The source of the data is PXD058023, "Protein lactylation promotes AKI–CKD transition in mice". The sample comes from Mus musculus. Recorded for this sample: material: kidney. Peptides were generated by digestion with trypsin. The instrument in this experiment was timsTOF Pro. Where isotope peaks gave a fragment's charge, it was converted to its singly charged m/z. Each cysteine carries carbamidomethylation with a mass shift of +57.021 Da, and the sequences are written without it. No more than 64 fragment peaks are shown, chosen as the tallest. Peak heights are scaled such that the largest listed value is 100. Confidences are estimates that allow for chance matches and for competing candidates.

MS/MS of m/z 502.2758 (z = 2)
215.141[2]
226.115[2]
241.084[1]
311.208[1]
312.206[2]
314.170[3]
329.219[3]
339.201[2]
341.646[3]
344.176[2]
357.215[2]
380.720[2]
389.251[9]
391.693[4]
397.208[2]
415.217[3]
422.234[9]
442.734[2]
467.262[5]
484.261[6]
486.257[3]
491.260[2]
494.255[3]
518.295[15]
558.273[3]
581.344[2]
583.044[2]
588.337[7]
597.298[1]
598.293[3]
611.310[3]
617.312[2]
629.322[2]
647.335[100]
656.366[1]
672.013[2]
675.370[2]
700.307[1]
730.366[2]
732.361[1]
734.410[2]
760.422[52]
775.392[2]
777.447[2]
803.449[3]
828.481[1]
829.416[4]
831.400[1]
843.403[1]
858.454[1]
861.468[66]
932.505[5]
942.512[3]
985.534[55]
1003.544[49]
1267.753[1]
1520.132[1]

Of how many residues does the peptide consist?
Number of residues: 8.

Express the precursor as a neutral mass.
From (m/z − 1.00728) × 2 we get 1002.537 Da.

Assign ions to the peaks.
{"y2+ +K[+86.0368]R": 389.251, "y3+ +E": 518.295, "y4+ +E": 647.335, "y5+ +L": 760.422, "y5++": 380.720, "y6+ +T": 861.468, "y7+ +A": 932.505, "b4+": 357.215, "b5+ +E": 486.257, "b7++ +EK[+86.0368]": 415.217, "y4-H2O+": 629.322, "y6-H2O++": 422.234, "b3-H2O+": 226.115, "b4-H2O+": 339.201, "b6-H2O+": 597.298, "a4+": 329.219, "precursor+": 1003.544, "internal TL": 215.141}

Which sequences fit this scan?
AATLEEK[+86.0368]R (90%)

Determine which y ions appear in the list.
y2, y3, y4, y5, y6 and y7.

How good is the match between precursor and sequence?
Calculated m/z: 502.2746; error: +2.5 ppm.